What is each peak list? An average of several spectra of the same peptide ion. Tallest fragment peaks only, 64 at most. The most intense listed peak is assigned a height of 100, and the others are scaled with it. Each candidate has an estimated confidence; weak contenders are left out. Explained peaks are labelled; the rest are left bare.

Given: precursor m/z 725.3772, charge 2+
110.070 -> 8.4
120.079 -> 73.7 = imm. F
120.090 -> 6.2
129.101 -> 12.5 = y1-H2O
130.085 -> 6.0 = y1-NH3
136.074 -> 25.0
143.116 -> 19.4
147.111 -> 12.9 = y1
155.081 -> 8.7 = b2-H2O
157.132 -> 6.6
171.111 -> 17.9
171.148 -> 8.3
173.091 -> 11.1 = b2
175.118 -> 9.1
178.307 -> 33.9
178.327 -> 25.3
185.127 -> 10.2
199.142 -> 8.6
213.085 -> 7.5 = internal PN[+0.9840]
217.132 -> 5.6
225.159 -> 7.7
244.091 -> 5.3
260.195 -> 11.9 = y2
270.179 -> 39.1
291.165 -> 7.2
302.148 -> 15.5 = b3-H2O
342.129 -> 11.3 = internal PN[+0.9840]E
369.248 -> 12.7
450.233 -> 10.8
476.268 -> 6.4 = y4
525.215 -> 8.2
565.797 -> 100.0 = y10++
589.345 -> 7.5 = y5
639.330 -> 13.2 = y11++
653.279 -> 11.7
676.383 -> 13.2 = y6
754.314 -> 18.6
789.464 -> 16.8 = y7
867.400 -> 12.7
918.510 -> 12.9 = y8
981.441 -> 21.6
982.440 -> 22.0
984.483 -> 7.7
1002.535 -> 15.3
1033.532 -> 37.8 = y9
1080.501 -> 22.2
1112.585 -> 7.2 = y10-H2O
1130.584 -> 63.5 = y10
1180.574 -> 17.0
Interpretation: ATFPN[+0.9840]ELSLSELK
Confidence in the match: high
Modified residues: deamidation on N5
Calculated mass: 1448.7399 Da
Share of listed intensity explained: 51%
Bond coverage: 10 of 12
Protein: Phosphoglucosamine mutase (glmM, P31120)
Location: 164-176
Species: Escherichia coli
Order not shown by the fragments: A1-T2, S10-E11

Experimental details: This one is from Escherichia coli. Fragmentation was carried out by HCD.